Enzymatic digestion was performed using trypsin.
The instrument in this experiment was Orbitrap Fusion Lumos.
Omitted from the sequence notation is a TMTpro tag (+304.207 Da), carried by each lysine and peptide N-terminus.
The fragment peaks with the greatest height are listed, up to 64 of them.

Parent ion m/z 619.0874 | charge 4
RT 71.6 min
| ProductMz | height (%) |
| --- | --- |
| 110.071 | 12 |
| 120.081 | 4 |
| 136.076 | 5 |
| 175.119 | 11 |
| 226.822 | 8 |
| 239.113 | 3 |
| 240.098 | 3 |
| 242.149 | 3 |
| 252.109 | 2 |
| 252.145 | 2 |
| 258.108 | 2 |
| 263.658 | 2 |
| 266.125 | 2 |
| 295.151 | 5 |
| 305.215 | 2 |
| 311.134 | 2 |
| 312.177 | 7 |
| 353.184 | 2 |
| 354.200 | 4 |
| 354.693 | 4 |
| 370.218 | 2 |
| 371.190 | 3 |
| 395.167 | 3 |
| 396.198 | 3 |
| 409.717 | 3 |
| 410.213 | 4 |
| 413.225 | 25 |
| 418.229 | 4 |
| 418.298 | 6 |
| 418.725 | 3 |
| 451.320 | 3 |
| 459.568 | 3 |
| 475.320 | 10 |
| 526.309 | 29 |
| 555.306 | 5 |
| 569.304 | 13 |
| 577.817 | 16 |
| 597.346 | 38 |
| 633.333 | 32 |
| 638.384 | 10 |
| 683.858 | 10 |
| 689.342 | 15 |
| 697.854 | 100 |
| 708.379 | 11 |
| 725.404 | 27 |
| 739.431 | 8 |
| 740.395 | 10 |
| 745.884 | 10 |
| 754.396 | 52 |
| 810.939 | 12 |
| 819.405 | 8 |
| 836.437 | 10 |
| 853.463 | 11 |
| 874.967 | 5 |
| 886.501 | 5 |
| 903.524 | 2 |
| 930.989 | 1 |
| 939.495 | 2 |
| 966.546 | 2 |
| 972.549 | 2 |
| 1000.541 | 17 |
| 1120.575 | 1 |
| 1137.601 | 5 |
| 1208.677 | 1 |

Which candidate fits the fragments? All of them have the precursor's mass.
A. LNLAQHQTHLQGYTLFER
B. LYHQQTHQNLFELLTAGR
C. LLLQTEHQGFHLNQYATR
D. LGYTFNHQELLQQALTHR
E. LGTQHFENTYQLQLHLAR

LGYTFNHQELLQQALTHR, choice D. Matched b and y ions stand at 2 for A, 2 for B, 2 for C, 23 for D and 4 for E.

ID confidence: confident
Peak annotations: 175.12 (y1) | 312.18 (y2) | 413.23 (y3) | 526.31 (y4) | 263.66 (y4²⁺) | 597.35 (y5) | 725.40 (y6) | 853.46 (y7) | 966.55 (y8) | 1208.68 (y10) | 418.30 (b1) | 475.32 (b2) | 638.38 (b3) | 739.43 (b4) | 886.50 (b5) | 1000.54 (b6) | 1137.60 (b7) | 569.30 (b7²⁺) | 633.33 (b8²⁺) | 697.85 (b9²⁺) | 754.40 (b10²⁺) | 810.94 (b11²⁺) | 874.97 (b12²⁺) | 295.15 (y2-NH3) | 396.20 (y3-NH3) | 708.38 (y6-NH3) | 354.20 (y6-H2O²⁺) | 354.69 (y6-NH3²⁺) | 836.44 (y7-NH3) | 418.23 (y7-H2O²⁺) | 418.73 (y7-NH3²⁺) | 1120.58 (b7-NH3) | 689.34 (b9-NH3²⁺) | 745.88 (b10-NH3²⁺) | 972.55 (a6) | 239.11 (internal TH) | 240.10 (internal QE-H2O) | 242.15 (internal LQ) | 252.11 (internal NH) | 258.11 (internal QE) | 266.13 (internal HQ) | 353.18 (internal QEL-H2O) | 371.19 (internal QEL) | 395.17 (internal HQE) | 110.07 (H immonium) | 120.08 (F immonium) | 136.08 (Y immonium) | 305.22 (intact tag)